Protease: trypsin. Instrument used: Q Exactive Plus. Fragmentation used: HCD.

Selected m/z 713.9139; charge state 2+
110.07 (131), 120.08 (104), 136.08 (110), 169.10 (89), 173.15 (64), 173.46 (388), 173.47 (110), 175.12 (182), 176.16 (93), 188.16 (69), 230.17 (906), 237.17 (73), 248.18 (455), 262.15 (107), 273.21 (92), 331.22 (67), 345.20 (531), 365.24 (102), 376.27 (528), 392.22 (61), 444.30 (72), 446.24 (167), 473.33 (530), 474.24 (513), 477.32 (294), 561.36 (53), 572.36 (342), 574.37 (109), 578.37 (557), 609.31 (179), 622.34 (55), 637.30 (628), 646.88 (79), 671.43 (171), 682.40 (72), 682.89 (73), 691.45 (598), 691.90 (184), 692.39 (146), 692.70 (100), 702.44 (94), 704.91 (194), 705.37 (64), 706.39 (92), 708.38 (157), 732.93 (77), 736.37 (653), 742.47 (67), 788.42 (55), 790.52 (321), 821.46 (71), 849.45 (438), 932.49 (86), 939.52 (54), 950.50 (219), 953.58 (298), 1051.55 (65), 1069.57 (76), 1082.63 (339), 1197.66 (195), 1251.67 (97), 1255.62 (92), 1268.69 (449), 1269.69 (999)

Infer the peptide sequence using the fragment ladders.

The precursor ion at m/z 713.9139 carries charge 2+, so its neutral mass is 1425.813 Da.

y ladder, starting at 19.018 for water plus a proton, read from the C-terminus:
y1 376.27: +357.25 = K(+229.16)
y2 477.32: +101.05 = T
y3 578.37: +101.05 = T
y4 691.45: +113.08 = L/I
y5 790.52: +99.07 = V
y6 953.58: +163.06 = Y
y7 1082.63: +129.05 = E
Subtract the last y ion from the whole peptide (MH+): 344.19 = D with the terminal +229.16

The b series is read from the N-terminus and starts from a proton (1.007):
b1 345.20: +344.19 = D with the terminal +229.16
b2 474.24: +129.04 = E
b3 637.30: +163.06 = Y
b4 736.37: +99.07 = V
b5 849.45: +113.08 = L/I
b6 950.50: +101.05 = T
b7 1051.55: +101.05 = T
Interval from the last b ion to the full peptide (MH+ less H2O): 357.26 = K(+229.16)

Spectrum assigned to (+229.16)-DEYVLTTK(+229.16) (calc. 1425.812 Da). Caveat: nothing in these steps tells L from I.

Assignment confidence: 99%
Explained peaks: 136.08 immonium Y, 230.17 whole tag, 345.20 b(1), 376.27 y(1), 446.24 a(2), 474.24 b(2), 477.32 y(2), 578.37 y(3), 609.31 a(3), 637.30 b(3), 691.45 y(4), 704.91 precursor-18^2, 708.38 a(4), 736.37 b(4), 790.52 y(5), 821.46 a(5), 849.45 b(5), 932.49 b(6)-18, 950.50 b(6), 953.58 y(6), 1051.55 b(7), 1082.63 y(7)